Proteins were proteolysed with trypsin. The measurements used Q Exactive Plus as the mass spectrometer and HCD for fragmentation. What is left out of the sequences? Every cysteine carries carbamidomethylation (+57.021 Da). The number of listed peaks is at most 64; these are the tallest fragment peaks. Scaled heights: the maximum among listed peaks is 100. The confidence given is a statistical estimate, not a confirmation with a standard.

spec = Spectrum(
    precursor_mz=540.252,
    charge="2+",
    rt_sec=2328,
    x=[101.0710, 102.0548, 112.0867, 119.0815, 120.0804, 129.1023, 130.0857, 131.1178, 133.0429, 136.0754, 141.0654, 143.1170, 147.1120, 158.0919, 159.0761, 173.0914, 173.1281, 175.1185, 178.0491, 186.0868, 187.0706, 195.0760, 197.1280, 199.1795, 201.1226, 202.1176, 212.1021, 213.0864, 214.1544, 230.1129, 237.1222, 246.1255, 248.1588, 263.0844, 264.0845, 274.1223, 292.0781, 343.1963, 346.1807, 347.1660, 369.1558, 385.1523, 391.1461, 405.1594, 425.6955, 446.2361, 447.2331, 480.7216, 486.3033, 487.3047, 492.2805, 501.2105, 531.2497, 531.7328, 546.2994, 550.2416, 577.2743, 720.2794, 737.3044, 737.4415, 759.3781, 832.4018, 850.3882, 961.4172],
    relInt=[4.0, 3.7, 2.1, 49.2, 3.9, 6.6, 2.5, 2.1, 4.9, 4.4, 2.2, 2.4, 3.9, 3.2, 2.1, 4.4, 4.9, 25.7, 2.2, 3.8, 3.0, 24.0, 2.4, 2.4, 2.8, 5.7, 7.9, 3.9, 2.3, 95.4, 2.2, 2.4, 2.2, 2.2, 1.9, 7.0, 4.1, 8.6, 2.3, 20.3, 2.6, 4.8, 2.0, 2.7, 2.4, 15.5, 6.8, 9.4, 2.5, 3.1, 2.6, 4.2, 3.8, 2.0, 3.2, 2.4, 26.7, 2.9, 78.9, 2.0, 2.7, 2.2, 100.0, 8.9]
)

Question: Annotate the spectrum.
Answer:
mz,ion
175.1185,y1 +R
347.1660,y3 +GD
446.2361,y4 +V
577.2743,y5 +M
737.3044,y6 +C
369.1558,y6(2+)
850.3882,y7 +I
425.6955,y7(2+)
230.1129,b2 +TQ
343.1963,b3 +I
158.0919,y1-NH3
720.2794,y6-NH3
961.4172,y8-NH3
480.7216,y8-H2O(2+)
212.1021,b2-H2O
213.0864,b2-NH3
202.1176,a2
531.2497,p-H2O(2+)
531.7328,p-NH3(2+)
246.1255,internal-IC-CO
264.0845,internal-CM-CO
274.1223,internal-IC
292.0781,internal-CM
391.1461,internal-CMV
405.1594,internal-ICM
101.0710,imm Q
112.0867,imm R-NH3
133.0429,imm C(cam)

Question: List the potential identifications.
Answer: TQICMVGDR - near certain